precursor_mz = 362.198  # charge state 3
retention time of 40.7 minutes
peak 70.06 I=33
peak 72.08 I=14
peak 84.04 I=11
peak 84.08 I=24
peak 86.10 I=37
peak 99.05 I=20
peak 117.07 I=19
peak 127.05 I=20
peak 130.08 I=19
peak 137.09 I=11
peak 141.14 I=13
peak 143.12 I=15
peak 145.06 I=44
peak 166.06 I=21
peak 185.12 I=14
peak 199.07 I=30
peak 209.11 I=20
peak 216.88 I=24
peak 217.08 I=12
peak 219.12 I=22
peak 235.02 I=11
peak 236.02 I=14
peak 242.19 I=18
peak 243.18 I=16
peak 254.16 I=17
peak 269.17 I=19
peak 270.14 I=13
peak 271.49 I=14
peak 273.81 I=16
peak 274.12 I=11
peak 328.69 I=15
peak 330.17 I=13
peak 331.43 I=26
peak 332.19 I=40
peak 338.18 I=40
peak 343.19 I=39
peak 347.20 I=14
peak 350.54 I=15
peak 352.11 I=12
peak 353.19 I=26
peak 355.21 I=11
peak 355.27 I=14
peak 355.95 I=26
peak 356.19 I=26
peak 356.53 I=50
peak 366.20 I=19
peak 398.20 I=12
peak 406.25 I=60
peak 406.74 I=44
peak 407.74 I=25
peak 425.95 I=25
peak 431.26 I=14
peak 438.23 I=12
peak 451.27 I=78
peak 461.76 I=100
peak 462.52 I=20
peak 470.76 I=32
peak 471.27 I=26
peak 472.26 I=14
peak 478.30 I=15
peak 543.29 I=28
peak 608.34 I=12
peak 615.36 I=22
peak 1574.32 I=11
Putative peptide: GSEPVHLFAK
Probability: 90%
Other candidates: none
Matched intensity: 39% | Cleavages seen: 5 of 9 | Order not shown by the fragments: P4-V5, L7-K10
Ions assigned: y8-H2O 2+ = 461.76; y7 2+ = 406.25; prec-NH3 3+ = 356.53; b2 = 145.06; LFA internal = 332.19; y9 3+ = 343.19; immonium L/I = 86.10; immonium P = 70.06; y8 2+ = 470.76; prec-H2O 3+ = 356.19; immonium K-NH3 = 84.08; y5 = 615.36; b2-H2O = 127.05; y1-NH3 = 130.08; a2 = 117.07; y4 = 478.30; immonium V = 72.08

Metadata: Species sampled: Morus alba. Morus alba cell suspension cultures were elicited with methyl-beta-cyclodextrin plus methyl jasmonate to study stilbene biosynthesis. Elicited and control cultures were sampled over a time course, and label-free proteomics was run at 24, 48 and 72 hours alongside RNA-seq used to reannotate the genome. Conditions of this sample: material: suspension culture cells; extract: total protein, phenol extraction, tryptic digest. The protease here was trypsin. The measurements used 6550 iFunnel Q-TOF LC/MS as the mass spectrometer and CID for fragmentation.